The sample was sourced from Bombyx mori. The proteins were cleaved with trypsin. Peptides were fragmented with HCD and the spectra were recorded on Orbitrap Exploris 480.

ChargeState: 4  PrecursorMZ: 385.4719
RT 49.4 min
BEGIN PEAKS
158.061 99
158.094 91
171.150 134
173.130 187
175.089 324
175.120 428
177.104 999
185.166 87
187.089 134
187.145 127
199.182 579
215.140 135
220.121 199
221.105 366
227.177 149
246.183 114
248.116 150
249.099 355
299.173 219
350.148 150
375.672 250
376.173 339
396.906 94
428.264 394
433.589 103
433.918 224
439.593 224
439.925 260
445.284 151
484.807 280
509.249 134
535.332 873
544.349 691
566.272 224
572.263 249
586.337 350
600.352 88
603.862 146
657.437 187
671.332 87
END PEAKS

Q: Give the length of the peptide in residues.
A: 13 residues long.

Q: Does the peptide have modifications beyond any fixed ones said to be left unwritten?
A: No, nothing to report.

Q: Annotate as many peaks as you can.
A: 175.120 y(1)+, 586.337 y(5)+, 428.264 y(7)++, 484.807 y(8)++, 535.332 y(9)++, 603.862 y(10)++, 158.094 y(1)-NH3+, 187.089 b(2)-H2O+, 177.104 a(2)+

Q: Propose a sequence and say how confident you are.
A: GFQHTILRPTNVR - firm, 99%

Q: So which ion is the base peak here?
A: The annotation at m/z 177.104 is a(2)+, which stands for the first 2 residues (GF), charge 1+, minus CO.